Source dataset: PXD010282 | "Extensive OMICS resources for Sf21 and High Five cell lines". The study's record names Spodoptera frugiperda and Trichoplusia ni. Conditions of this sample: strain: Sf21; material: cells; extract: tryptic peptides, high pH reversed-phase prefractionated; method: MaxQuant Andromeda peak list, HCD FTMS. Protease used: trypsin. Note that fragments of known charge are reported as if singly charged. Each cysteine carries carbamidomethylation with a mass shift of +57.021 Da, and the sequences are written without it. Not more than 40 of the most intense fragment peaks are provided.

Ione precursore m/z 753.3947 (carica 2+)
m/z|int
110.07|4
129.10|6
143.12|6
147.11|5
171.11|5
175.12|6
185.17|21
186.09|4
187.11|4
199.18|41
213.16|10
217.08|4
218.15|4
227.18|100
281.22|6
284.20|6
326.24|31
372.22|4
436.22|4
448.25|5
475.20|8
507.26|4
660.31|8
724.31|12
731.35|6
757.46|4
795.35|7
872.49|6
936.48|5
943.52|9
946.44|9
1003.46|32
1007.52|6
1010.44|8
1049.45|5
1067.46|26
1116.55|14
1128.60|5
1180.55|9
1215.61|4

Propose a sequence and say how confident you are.
ILVIGGGTAGCAM[Oxidation]AAK (confident)

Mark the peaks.
y1-H2O 129.10
IG-CO internal 143.12
y1 147.11
IG internal 171.11
LV-CO internal 185.17
a2 199.18
LV internal 213.16
y2 218.15
b2 227.18
b3 326.24
y4-CH4SO 372.22
y4 436.22
y5 507.26
y7-CH4SO 660.31
y7 724.31
y8-CH4SO 731.35
y8 795.35
y11-CH4SO 946.44
y12-CH4SO 1003.46
y11 1010.44
y12-H2O 1049.45
y12 1067.46
y13-CH4SO 1116.55
y13 1180.55
y14-CH4SO 1215.61

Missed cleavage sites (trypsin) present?
No missed cleavages.

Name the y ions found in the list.
y1, y2, y4, y5, y7, y8, y11, y12 and y13.